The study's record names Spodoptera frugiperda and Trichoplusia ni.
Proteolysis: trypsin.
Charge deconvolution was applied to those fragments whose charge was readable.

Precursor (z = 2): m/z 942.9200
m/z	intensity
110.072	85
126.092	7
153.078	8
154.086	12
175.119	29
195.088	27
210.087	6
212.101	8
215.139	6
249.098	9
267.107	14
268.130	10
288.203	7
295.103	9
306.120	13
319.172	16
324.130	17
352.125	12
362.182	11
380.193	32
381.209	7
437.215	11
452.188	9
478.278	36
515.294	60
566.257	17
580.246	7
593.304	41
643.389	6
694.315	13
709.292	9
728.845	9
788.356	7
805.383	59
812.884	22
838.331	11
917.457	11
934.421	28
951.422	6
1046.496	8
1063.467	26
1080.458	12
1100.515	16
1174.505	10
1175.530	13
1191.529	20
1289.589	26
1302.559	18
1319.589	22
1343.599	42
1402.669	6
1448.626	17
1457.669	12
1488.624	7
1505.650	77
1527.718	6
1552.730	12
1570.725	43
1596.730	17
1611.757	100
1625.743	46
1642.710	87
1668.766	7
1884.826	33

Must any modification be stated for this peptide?
Yes, it has oxidation to kynurenine on W13.

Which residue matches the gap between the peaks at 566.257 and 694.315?
The step is 128.058; glutamine (Q) has residue mass 128.059 and matches it.

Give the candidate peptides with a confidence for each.
IEHGEQQEEPDDW[+3.9949]LR
Confidence: 0.90

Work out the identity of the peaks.
110.072	immonium H
175.119	y1
195.088	int. HG
215.139	a2
249.098	int. EH-18
267.107	int. EH
288.203	y2
306.120	int. EHG-18
324.130	int. EHG
362.182	b3-18
380.193	b3
437.215	b4
452.188	int. HGEQ
478.278	y3
566.257	b5
593.304	y4
694.315	b6
788.356	y6-17
805.383	y6
934.421	y7
951.422	b8
1063.467	y8
1080.458	b9
1174.505	y9-17
1191.529	y9
1302.559	y10-17
1319.589	y10
1448.626	y11
1488.624	y12-17
1505.650	y12
1642.710	y13
1884.826	precursor

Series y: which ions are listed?
y1, y2, y3, y4, y6, y7, y8, y9, y10, y11, y12 and y13.

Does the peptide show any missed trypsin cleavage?
No missed cleavages.

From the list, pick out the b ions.
b3, b4, b5, b6, b8 and b9.

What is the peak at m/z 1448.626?
m/z 1448.626 is identified as y11, representing the last 11 residues (EQQEEPDDWLR), charge 1+.